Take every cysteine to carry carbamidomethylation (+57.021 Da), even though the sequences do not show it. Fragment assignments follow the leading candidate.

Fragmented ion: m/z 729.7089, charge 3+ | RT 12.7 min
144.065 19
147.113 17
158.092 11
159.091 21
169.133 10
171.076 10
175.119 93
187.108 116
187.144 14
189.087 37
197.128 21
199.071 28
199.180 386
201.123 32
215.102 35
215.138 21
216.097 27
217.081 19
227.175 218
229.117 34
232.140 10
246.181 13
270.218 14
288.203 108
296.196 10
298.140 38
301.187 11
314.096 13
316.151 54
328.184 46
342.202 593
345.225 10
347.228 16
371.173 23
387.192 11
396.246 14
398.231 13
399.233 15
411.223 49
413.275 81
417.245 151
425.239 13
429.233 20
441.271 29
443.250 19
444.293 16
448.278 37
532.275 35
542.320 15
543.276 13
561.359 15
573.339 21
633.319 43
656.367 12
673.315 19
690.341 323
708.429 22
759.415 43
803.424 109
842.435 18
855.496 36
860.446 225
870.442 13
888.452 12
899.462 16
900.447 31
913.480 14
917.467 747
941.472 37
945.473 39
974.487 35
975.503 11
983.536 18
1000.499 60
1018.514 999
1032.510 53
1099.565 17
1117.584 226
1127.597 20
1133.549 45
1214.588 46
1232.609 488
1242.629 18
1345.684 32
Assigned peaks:
| m/z | ion |
|---|---|
| 175.119 | y1 |
| 232.140 | y2 |
| 345.225 | y3 |
| 444.293 | y4 |
| 573.339 | y5 |
| 759.415 | y6 |
| 888.452 | y7 |
| 945.473 | y8 |
| 1032.510 | y9 |
| 1133.549 | y10 |
| 371.173 | b3 |
| 870.442 | b7 |
| 941.472 | b8 |
| 1242.629 | b11 |
| 158.092 | y1-NH3 |
| 900.447 | y16-NH3(2+) |
| 913.480 | a8 |
| 159.091 | W immonium |
Interpretation: CPIKEEIAITSGEWEVLGR, probability 90%
Modifications: only the fixed ones
Chemical formula: C96H155N25O31S
Calculated monoisotopic mass: 2186.1042 Da
Precursor mass error: +0.3 ppm
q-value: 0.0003
Stretches of unproven order: C1-I3, K4-I7
Another precursor seems to contribute: LLDVTGGLGTDELR [z=2] - b2 227.175, y2 288.203, b3 342.202, y3 417.245, b4 441.271, y4 532.275, b5 542.320, y5 633.319, y6 690.341, y7 803.424, y8 860.446, y9 917.467, y10 1018.514, y11 1117.584, y12 1232.609

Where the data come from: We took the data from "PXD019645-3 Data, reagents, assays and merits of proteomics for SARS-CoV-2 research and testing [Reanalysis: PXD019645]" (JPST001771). Sample conditions: material: cells. Digestion: trypsin. Recorded on Orbitrap Fusion Lumos.